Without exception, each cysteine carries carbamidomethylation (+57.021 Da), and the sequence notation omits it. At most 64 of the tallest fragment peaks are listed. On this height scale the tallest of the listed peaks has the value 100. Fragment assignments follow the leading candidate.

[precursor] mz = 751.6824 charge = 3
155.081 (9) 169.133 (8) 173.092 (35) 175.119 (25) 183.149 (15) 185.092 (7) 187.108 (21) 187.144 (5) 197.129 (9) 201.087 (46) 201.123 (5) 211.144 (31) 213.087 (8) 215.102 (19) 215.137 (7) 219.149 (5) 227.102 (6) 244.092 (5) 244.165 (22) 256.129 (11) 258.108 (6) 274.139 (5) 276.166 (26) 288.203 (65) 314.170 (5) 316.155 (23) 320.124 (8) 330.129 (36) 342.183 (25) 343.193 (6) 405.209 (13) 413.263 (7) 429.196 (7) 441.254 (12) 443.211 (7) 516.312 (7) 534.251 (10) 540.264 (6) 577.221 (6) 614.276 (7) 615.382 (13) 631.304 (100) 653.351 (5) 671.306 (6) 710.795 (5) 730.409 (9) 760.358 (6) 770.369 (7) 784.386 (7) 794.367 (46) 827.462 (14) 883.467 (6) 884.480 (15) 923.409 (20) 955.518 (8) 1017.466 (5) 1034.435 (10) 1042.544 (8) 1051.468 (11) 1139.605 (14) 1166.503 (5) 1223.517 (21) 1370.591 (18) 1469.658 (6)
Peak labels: 175.119 y1 +R; 276.166 y2 +T; 405.209 y3 +E; 534.251 y4 +E; 631.304 y5 +P; 316.155 y5(2+); 794.367 y6 +Y; 923.409 y7 +E; 1051.468 y8 +Q; 1166.503 y9 +D; 1223.517 y10 +G; 1370.591 y11 +F; 1469.658 y12 +V; 201.087 b2 +AE; 330.129 b3 +E; 443.211 b4 +L; 540.264 b5 +P; 653.351 b6 +L; 784.386 b7 +M; 614.276 y5-NH3; 1034.435 y8-NH3; 173.092 a2; 183.149 int(LP-CO); 211.144 int(LP); 227.102 int(PE); 244.092 int(DQ); 258.108 int(QE); 320.124 int(FGD); 342.183 int(PLM); 441.254 int(PLMV)
Potential peptides:
- AEELPLMVFGDQEYPEETR 99%
Chemical formula: C99H149N23O35S; Calculated mass: 2252.0307 Da; Precursor error: -2.4 ppm; Backbone bonds with an ion: 17 of 18; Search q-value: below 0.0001; Organism: Ruegeria pomeroyi; Residues the ladder does not order: A1-E2

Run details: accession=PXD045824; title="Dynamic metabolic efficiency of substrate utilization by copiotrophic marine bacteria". Species in the dataset: Alteromonas macleodii and Ruegeria pomeroyi DSS-3. Digestion: trypsin. Instrument used: Orbitrap Fusion.